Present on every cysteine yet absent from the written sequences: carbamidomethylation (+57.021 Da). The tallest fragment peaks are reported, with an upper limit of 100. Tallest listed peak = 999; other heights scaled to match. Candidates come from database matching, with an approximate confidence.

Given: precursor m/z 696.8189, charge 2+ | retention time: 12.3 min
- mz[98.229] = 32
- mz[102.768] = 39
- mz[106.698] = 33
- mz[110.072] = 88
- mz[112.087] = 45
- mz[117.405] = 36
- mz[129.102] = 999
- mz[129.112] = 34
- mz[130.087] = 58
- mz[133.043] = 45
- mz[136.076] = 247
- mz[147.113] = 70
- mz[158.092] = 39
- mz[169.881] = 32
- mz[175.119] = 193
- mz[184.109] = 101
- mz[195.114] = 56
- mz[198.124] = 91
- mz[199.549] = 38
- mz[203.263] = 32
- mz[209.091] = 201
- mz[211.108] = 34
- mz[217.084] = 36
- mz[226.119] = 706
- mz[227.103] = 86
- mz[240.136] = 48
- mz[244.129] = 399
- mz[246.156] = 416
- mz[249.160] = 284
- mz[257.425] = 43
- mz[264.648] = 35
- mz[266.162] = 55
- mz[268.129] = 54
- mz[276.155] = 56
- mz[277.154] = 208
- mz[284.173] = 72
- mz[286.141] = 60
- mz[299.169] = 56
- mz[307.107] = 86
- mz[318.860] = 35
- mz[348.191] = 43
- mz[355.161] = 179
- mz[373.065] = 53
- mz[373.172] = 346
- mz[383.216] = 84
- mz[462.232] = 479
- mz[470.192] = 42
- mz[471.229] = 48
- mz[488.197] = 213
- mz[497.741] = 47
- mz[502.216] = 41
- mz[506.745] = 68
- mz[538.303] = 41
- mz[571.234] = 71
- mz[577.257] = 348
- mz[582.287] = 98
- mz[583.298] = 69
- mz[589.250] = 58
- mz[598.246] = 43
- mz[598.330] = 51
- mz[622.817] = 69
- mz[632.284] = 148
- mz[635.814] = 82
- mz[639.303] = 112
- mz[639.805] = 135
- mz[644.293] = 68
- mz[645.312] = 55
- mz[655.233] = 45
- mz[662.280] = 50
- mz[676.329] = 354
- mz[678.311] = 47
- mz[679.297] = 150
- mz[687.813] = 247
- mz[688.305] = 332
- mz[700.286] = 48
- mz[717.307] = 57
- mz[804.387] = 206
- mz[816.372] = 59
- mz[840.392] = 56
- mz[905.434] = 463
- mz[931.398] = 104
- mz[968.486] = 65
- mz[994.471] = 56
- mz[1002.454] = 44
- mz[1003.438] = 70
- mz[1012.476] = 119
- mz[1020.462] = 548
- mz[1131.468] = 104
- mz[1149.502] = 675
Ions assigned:
* 175.119 = y1 +R
* 246.156 = y2 +A
* 462.232 = y4 +SE
* 577.257 = y5 +D
* 676.329 = y6 +V
* 804.387 = y7 +Q
* 905.434 = y8 +T
* 1020.462 = y9 +D
* 1149.502 = y10 +E
* 639.303 = y11²⁺ +K
* 244.129 = b2 +DK
* 373.172 = b3 +E
* 488.197 = b4 +D
* 589.250 = b5 +T
* 717.307 = b6 +Q
* 816.372 = b7 +V
* 931.398 = b8 +D
* 158.092 = y1-NH3
* 1002.454 = y9-H2O
* 1003.438 = y9-NH3
* 502.216 = y9-NH3²⁺
* 226.119 = b2-H2O
* 227.103 = b2-NH3
* 355.161 = b3-H2O
* 470.192 = b4-H2O
* 571.234 = b5-H2O
* 700.286 = b6-NH3
* 687.813 = parent-H2O²⁺
* 688.305 = parent-NH3²⁺
* 217.084 = internal-DT
* 112.087 = immonium R-NH3
* 129.112 = immonium R
* 639.805 = y11²⁺ 13C
Interpretation: DKEDTQVDSEAR (confidence 99%)
PTMs: none
Calculated monoisotopic mass: 1391.6165 Da
Error: +4.9 ppm
Share of listed intensity explained: 59%
Backbone bonds with an ion: 10 of 11
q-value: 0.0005
From protein: Neural cell adhesion molecule L1 (L1cam, P11627)
Observed mass: 1391.623 Da
Order not fixed by the main ion series: S9-E10

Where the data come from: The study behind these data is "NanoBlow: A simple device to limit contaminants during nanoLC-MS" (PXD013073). Species of origin: Mus musculus. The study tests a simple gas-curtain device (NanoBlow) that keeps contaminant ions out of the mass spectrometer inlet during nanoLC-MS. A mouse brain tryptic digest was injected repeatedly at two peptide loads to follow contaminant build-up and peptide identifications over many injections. Protein digestion was performed with trypsin. MS2 spectra: HCD, acquired on Q Exactive.